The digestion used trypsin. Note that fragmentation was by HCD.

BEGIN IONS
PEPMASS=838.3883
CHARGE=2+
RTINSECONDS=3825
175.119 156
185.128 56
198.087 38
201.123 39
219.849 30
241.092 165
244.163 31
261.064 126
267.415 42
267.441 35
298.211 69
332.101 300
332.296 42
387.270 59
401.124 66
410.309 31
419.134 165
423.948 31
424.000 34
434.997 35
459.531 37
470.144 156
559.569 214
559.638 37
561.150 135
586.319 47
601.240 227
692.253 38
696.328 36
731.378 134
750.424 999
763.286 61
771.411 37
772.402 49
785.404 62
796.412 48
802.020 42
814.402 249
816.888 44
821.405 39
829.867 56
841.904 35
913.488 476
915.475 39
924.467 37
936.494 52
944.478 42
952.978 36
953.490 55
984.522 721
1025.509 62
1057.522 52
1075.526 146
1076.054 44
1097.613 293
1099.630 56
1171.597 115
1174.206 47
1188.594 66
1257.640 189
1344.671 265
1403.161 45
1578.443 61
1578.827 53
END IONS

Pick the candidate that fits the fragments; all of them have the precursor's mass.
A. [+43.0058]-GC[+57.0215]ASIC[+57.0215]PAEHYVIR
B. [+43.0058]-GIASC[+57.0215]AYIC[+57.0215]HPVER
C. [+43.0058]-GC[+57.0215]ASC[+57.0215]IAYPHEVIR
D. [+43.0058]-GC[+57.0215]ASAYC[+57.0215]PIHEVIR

C, namely [+43.0058]-GC[+57.0215]ASC[+57.0215]IAYPHEVIR.

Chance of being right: 99%
Peaks accounted for: 175.119: y(1), 185.128: int(IA), 261.064: b(2), 332.101: b(3), 387.270: y(3), 401.124: b(4)-H2O, 419.134: b(4), 561.150: b(5)-H2O, 692.253: b(6), 750.424: y(6), 763.286: b(7), 829.867: precursor-NH3++, 913.488: y(7), 984.522: y(8), 1097.613: y(9), 1257.640: y(10), 1344.671: y(11)